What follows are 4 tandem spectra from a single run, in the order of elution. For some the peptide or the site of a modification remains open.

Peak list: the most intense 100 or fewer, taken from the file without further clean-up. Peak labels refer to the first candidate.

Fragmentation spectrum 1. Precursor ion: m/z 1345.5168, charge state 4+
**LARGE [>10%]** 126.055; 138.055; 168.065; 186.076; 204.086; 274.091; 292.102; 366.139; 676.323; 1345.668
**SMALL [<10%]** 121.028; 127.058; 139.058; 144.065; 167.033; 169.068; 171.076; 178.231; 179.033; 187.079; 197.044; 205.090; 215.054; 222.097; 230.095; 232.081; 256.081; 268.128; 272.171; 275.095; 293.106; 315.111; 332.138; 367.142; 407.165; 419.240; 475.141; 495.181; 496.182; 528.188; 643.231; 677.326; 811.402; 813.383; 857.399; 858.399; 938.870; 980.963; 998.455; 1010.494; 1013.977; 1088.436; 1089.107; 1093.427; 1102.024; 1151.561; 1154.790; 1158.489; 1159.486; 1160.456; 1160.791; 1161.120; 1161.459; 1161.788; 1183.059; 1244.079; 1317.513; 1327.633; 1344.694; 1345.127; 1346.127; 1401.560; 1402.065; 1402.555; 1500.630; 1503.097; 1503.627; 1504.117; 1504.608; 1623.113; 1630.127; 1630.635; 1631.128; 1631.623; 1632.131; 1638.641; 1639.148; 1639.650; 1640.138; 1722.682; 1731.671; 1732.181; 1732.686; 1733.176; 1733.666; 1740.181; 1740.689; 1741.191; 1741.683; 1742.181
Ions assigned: {"272.171": "y2 +PR", "419.240": "y3 +F", "676.323": "y5 +PC(+57.02)", "813.383": "y6 +H", "998.455": "y8 +NA", "1158.489": "y9 +C(+57.02)", "1401.560": "y11 +NE", "1500.630": "y12 +V", "938.870": "y15(2+) +C(+57.02)TD", "315.111": "b3 +C(+57.02)GP", "475.141": "b4 +C(+57.02)", "643.231": "b6 +PA", "138.055": "oxonium HexNAc fragment", "144.065": "oxonium HexNAc fragment", "168.065": "oxonium HexNAc-2H2O", "186.076": "oxonium HexNAc-H2O", "204.086": "oxonium HexNAc", "366.139": "oxonium HexHexNAc", "528.188": "oxonium Hex2HexNAc", "1160.456": "Y1(3+)", "1638.641": "Y0(2+)", "1740.181": "Y1(2+)", "139.058": "oxonium HexNAc fragment+i", "169.068": "oxonium HexNAc-2H2O+i", "187.079": "oxonium HexNAc-H2O+i", "205.090": "oxonium HexNAc+i", "367.142": "oxonium HexHexNAc+i", "677.326": "y5+i", "1159.486": "y9+i", "1160.791": "Y1(3+)+i", "1161.120": "Y1(3+)+2i", "1161.459": "Y1(3+)+3i", "1402.555": "y11+i", "1639.148": "Y0(2+)+i", "1639.650": "Y0(2+)+2i", "1640.138": "Y0(2+)+3i", "1740.689": "Y1(2+)+i", "1741.191": "Y1(2+)+2i", "1741.683": "Y1(2+)+3i"}
Likeliest peptide: C(+57.02)GPC(+57.02)PAGFTGNGSHC(+57.02)TDVNEC(+57.02)NAHPC(+57.02)FPR with an N-glycan of about 2102 Da, composition not settled, taking the precursor as the M+1 isotope peak 90%

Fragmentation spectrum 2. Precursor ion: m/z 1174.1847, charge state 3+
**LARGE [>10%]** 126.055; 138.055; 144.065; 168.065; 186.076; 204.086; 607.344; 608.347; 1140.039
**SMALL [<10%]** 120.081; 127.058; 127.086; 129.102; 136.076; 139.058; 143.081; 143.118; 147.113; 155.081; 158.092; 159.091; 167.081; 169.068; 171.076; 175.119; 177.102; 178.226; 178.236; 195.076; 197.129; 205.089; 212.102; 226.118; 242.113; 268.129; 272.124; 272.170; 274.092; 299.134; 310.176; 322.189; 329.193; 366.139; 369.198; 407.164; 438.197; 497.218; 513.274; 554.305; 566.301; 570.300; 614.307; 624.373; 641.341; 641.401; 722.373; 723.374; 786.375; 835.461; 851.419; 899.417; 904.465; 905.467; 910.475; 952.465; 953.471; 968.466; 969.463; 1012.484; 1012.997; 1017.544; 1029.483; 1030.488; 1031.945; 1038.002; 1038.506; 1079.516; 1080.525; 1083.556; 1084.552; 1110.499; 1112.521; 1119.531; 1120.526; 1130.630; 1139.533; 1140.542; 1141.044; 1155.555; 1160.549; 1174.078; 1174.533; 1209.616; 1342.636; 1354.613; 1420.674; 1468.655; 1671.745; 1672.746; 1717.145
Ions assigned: {"147.113": "y1 +K", "310.176": "y2 +Y", "607.344": "y5 +PSL", "722.373": "y6 +D", "835.461": "y7 +L", "497.218": "b3 +YFW", "1468.655": "b11", "129.102": "y1-H2O", "138.055": "oxonium HexNAc fragment", "144.065": "oxonium HexNAc fragment", "168.065": "oxonium HexNAc-2H2O", "186.076": "oxonium HexNAc-H2O", "204.086": "oxonium HexNAc", "366.139": "oxonium HexHexNAc", "1038.002": "Y0(2+)", "1139.533": "Y1(2+)", "120.081": "imm(F)", "136.076": "imm(Y)", "159.091": "imm(W)", "139.058": "oxonium HexNAc fragment+i", "169.068": "oxonium HexNAc-2H2O+i", "205.089": "oxonium HexNAc+i", "608.347": "y5+i", "723.374": "y6+i", "1038.506": "Y0(2+)+i", "1140.039": "Y1(2+)+i", "1140.542": "Y1(2+)+2i", "1141.044": "Y1(2+)+3i"}
Likeliest peptide: YFWYHNDTLLDPSLYK with an N-glycan of about 1445 Da, composition not settled, taking the precursor as the M+1 isotope peak 90%

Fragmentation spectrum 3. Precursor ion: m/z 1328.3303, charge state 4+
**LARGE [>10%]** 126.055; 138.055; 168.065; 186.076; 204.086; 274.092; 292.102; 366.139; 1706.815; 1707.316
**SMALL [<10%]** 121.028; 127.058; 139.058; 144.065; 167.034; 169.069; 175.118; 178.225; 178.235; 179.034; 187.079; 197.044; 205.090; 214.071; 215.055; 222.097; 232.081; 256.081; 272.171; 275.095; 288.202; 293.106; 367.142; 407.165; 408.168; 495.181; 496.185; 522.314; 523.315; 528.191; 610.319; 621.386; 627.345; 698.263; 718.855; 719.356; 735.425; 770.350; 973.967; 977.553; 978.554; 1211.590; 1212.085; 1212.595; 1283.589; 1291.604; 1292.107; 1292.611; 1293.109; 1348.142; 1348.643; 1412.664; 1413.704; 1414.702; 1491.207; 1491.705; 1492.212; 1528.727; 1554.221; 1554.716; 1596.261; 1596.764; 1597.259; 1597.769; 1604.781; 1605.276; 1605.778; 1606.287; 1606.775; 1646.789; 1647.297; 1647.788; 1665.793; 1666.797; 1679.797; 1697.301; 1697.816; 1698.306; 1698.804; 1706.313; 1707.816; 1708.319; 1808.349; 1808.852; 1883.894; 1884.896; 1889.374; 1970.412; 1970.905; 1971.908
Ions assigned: {"175.118": "y1 +R", "288.202": "y2 +L", "522.314": "y4 +PH", "735.425": "y6 +NV", "977.553": "y8 +LE", "1413.704": "y12", "1528.727": "y13 +D", "1665.793": "y14 +H", "1883.894": "y16 +AF", "1211.590": "y21(2+)", "1291.604": "y22(2+) +C(+57.02)", "1348.142": "y23(2+) +I", "1491.207": "y26(2+) +GTQ", "610.319": "b6-NH3", "138.055": "oxonium HexNAc fragment", "144.065": "oxonium HexNAc fragment", "168.065": "oxonium HexNAc-2H2O", "186.076": "oxonium HexNAc-H2O", "204.086": "oxonium HexNAc", "366.139": "oxonium HexHexNAc", "528.191": "oxonium Hex2HexNAc", "1604.781": "Y0(2+)", "1706.313": "Y1(2+)", "139.058": "oxonium HexNAc fragment+i", "169.069": "oxonium HexNAc-2H2O+i", "187.079": "oxonium HexNAc-H2O+i", "205.090": "oxonium HexNAc+i", "367.142": "oxonium HexHexNAc+i", "523.315": "y4+i", "978.554": "y8+i", "1212.085": "y21(2+)+i", "1212.595": "y21(2+)+2i", "1292.107": "y22(2+)+i", "1292.611": "y22(2+)+2i", "1293.109": "y22(2+)+3i", "1348.643": "y23(2+)+i", "1414.702": "y12+i", "1491.705": "y26(2+)+i", "1492.212": "y26(2+)+2i", "1605.276": "Y0(2+)+i", "1605.778": "Y0(2+)+2i", "1606.287": "Y0(2+)+3i", "1666.797": "y14+i", "1706.815": "Y1(2+)+i", "1707.316": "Y1(2+)+2i", "1707.816": "Y1(2+)+3i", "1884.896": "y16+i"}
Likeliest peptide: INGTQIC(+57.02)PNDLVAFHDFSSDLENVPHLR, glycosylated (about 2102 Da of glycan, composition uncertain) 90%

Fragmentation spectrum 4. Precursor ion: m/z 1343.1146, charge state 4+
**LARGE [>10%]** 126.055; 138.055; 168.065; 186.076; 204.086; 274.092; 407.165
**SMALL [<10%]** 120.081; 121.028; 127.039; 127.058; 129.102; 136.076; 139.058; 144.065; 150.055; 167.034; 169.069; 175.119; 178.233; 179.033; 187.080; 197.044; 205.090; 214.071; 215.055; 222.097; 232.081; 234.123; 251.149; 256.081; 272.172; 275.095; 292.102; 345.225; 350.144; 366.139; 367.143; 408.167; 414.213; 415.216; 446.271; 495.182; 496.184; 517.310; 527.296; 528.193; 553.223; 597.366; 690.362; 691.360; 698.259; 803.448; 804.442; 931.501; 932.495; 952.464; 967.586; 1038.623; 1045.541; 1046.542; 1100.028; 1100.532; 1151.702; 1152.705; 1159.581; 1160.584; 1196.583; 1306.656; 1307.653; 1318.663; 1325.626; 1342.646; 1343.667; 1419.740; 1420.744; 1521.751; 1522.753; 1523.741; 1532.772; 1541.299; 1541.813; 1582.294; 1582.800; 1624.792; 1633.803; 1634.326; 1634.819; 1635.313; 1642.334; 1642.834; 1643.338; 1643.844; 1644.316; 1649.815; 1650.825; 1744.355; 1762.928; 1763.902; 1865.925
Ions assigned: nothing assigned
Likeliest peptide: no reliable match

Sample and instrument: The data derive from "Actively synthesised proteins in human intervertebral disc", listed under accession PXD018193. Taxonomy: Homo sapiens. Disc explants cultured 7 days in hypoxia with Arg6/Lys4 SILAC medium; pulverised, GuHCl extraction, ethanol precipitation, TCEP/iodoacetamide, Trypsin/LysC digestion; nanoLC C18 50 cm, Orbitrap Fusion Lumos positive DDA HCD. Experimental condition: material: annulus fibrosus; treatment: ex vivo explant culture with heavy arginine and lysine in hypoxia (1% oxygen); time: 7 days; medium: arginine- and lysine-free alpha-MEM with 10% dialysed FBS, Arg6 and Lys4. Proteins were subjected to digestion with trypsin. Mass spectrometer: Orbitrap Fusion Lumos. Fragmentation method: HCD.